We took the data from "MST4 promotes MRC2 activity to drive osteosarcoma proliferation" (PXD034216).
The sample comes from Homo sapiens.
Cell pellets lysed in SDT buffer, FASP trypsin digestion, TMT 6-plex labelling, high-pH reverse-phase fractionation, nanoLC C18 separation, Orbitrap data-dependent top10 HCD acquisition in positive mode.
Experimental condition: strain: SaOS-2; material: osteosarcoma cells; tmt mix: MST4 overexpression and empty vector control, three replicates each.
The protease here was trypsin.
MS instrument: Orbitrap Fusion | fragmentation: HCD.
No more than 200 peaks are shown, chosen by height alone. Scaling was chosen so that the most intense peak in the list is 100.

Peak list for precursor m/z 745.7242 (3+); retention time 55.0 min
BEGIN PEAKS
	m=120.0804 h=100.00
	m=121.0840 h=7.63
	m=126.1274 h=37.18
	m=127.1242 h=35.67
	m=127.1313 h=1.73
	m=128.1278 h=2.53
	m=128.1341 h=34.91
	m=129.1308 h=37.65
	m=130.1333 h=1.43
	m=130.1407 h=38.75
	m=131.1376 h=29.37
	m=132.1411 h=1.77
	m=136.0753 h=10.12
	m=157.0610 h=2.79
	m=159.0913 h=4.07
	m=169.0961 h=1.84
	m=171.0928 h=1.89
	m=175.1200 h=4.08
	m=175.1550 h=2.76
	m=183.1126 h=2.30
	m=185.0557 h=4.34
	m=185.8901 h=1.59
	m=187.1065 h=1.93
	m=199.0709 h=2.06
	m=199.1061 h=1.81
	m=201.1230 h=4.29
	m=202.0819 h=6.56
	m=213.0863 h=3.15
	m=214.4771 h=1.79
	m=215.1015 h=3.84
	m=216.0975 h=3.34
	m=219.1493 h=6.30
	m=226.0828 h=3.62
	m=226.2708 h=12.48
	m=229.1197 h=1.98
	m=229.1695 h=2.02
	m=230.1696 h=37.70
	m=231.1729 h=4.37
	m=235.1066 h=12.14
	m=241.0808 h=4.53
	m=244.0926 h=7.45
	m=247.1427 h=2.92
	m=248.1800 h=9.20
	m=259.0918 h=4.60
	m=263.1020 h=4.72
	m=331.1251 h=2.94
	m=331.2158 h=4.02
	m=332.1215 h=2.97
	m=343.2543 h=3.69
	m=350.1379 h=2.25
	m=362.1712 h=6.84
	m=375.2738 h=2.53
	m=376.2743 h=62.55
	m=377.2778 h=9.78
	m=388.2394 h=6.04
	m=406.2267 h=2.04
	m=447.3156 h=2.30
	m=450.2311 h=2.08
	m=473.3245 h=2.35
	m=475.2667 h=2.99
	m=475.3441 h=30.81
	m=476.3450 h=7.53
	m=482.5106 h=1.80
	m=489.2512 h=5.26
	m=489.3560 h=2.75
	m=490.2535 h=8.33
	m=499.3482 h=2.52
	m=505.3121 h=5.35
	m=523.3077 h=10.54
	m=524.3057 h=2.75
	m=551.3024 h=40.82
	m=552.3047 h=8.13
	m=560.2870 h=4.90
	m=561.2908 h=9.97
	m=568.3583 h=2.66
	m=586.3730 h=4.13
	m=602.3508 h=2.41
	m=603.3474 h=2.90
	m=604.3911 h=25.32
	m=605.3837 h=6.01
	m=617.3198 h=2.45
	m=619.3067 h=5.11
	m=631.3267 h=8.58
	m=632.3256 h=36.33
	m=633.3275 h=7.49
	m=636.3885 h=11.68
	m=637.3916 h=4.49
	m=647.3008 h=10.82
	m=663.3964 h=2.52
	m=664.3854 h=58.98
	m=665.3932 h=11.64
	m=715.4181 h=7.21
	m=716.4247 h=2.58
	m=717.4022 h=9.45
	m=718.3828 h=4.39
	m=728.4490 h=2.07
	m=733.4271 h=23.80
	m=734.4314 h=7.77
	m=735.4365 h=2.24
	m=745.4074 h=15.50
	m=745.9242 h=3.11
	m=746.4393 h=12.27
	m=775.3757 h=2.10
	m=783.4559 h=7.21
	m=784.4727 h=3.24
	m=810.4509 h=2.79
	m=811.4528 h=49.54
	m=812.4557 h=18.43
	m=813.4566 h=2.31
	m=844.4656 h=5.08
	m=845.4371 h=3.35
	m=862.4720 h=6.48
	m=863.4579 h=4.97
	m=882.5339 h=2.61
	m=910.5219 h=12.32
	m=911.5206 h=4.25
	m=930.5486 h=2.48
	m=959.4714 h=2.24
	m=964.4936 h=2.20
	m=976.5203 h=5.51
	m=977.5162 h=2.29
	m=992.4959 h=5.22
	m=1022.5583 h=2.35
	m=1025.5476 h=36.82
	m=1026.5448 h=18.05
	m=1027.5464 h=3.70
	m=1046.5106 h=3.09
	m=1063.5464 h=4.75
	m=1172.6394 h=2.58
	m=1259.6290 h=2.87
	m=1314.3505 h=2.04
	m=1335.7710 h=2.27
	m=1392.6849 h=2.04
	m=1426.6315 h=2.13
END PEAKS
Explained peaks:
| m/z | ion |
|---|---|
| 376.2743 | y1 |
| 475.3441 | y2 |
| 604.3911 | y3 |
| 733.4271 | y4 |
| 862.4720 | y5 |
| 976.5203 | y6 |
| 1063.5464 | y7 |
| 331.2158 | b1 |
| 388.2394 | b2 |
| 551.3024 | b3 |
| 664.3854 | b4 |
| 811.4528 | b5 |
| 910.5219 | b6 |
| 1025.5476 | b7 |
| 586.3730 | y3-18 |
| 715.4181 | y4-18 |
| 844.4656 | y5-18 |
| 845.4371 | y5-17 |
| 1046.5106 | y7-17 |
| 523.3077 | a3 |
| 636.3885 | a4 |
| 783.4559 | a5 |
| 882.5339 | a6 |
| 187.1065 | internal-VD-28 |
| 201.1230 | internal-EV-28 |
| 202.0819 | internal-SN |
| 215.1015 | internal-VD |
| 216.0975 | internal-NE-28 |
| 219.1493 | internal-FV-28 |
| 226.0828 | internal-NE-18 |
| 229.1197 | internal-EV |
| 235.1066 | internal-FS |
| 241.0808 | internal-EE-18 |
| 244.0926 | internal-NE |
| 247.1427 | internal-FV |
| 259.0918 | internal-EE |
| 263.1020 | internal-DF |
| 331.1251 | internal-SNE |
| 362.1712 | internal-FVD |
| 120.0804 | immonium F |
| 136.0753 | immonium Y |
| 230.1696 | intact tag |
| 126.1274 | reporter |
| 127.1242 | reporter |
| 127.1313 | reporter |
| 128.1278 | reporter |
| 128.1341 | reporter |
| 129.1308 | reporter |
| 130.1333 | reporter |
| 130.1407 | reporter |
| 131.1376 | reporter |
| 121.0840 | immonium F isotope |
| 132.1411 | reporter isotope |
| 231.1729 | intact tag isotope |
| 377.2778 | y1 isotope |
| 476.3450 | y2 isotope |
| 552.3047 | b3 isotope |
| 637.3916 | a4 isotope |
| 665.3932 | b4 isotope |
| 716.4247 | y4-18 isotope |
| 734.4314 | y4 isotope |
| 735.4365 | y4 2nd isotope |
| 812.4557 | b5 isotope |
| 813.4566 | b5 2nd isotope |
| 911.5206 | b6 isotope |
| 977.5162 | y6 isotope |
| 1026.5448 | b7 isotope |
| 1027.5464 | b7 2nd isotope |
Best candidate: [TMT6plex]-TGYIFVDFSNEEEVK[TMT6plex] [99%]
Formula: C97[13C]8H157N19[15N]2O32
Explained intensity: 77%
Source protein: Probable RNA-binding protein 19 (RBM19, Q9Y4C8)
Stretches of unproven order: none